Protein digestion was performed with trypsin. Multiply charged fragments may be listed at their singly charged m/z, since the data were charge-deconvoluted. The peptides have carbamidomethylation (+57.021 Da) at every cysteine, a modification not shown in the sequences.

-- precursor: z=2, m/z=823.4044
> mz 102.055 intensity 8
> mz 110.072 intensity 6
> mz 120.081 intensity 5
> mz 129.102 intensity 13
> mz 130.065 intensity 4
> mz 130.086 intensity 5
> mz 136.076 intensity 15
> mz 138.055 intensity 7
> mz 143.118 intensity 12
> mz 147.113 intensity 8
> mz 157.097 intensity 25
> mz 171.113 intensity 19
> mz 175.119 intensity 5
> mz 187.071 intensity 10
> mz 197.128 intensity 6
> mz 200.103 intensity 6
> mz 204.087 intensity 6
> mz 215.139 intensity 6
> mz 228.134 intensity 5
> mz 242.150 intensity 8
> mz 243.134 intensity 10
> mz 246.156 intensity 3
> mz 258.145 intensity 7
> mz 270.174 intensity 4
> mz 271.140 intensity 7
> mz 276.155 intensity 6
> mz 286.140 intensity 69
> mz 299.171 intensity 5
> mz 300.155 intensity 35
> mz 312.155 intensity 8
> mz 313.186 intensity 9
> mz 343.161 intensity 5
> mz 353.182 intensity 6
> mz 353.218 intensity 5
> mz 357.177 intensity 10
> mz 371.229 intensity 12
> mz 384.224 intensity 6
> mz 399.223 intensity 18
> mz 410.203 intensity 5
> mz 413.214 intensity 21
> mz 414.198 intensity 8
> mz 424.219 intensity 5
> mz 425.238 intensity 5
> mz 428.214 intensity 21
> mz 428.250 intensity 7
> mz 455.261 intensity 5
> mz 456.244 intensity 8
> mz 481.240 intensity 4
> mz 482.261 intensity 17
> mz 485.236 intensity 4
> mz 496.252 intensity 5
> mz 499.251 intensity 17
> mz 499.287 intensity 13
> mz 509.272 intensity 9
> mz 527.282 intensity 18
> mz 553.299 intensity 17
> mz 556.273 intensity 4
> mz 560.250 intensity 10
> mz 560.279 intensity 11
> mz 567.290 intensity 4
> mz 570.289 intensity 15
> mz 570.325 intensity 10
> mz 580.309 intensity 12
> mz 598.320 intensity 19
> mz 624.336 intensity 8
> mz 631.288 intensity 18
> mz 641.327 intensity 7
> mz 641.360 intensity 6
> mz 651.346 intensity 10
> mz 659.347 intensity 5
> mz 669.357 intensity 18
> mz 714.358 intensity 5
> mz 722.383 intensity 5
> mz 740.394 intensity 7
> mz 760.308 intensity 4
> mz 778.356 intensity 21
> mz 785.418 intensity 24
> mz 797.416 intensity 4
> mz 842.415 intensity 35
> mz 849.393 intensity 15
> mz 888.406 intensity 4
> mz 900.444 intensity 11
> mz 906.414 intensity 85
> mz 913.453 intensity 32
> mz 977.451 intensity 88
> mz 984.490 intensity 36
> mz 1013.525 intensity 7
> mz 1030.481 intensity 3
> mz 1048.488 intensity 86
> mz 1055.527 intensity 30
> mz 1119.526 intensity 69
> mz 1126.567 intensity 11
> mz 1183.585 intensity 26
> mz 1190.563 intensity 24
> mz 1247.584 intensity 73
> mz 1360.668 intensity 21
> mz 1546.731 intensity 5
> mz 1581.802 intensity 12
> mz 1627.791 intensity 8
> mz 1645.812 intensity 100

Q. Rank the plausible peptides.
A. VGELGAAAAGAFAM[+15.9949]HEK, probability 0.99

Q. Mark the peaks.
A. 102.06 (immonium E), 110.07 (immonium H), 120.08 (immonium F), 129.10 (a_2+), 130.09 (y_1-NH3+), 143.12 (int. LG-CO), 147.11 (y_1+), 157.10 (b_2+), 171.11 (int. LG), 187.07 (int. GE), 200.10 (int. GAA), 215.14 (int. EL-CO), 242.15 (int. LGA), 243.13 (int. EL), 258.15 (a_3+), 271.14 (int. GAAA), 276.16 (y_2+), 286.14 (b_3+), 300.16 (int. GEL), 313.19 (int. LGAA), 357.18 (int. GELG), 371.23 (a_4+), 399.22 (b_4+), 413.21 (y_3+), 428.25 (a_5+), 456.24 (b_5+), 496.25 (y_4-CH4SO+), 499.29 (a_6+), 509.27 (b_6-H2O+), 527.28 (b_6+), 560.25 (y_4+), 567.29 (y_5-CH4SO+), 570.33 (a_7+), 580.31 (b_7-H2O+), 598.32 (b_7+), 631.29 (y_5+), 641.36 (a_8+), 651.35 (b_8-H2O+), 669.36 (b_8+), 714.36 (y_6-CH4SO+), 722.38 (b_9-H2O+), 740.39 (b_9+), 778.36 (y_6+), 797.42 (b_10+), 842.42 (y_8-CH4SO+), 849.39 (y_7+), 888.41 (y_8-H2O+), 906.41 (y_8+), 913.45 (y_9-CH4SO+), 977.45 (y_9+), 984.49 (y_10-CH4SO+), 1030.48 (y_10-H2O+), 1048.49 (y_10+), 1055.53 (y_11-CH4SO+), 1119.53 (y_11+), 1126.57 (y_12-CH4SO+), 1183.59 (y_13-CH4SO+), 1190.56 (y_12+), 1247.58 (y_13+), 1360.67 (y_14+), 1546.73 (y_16+)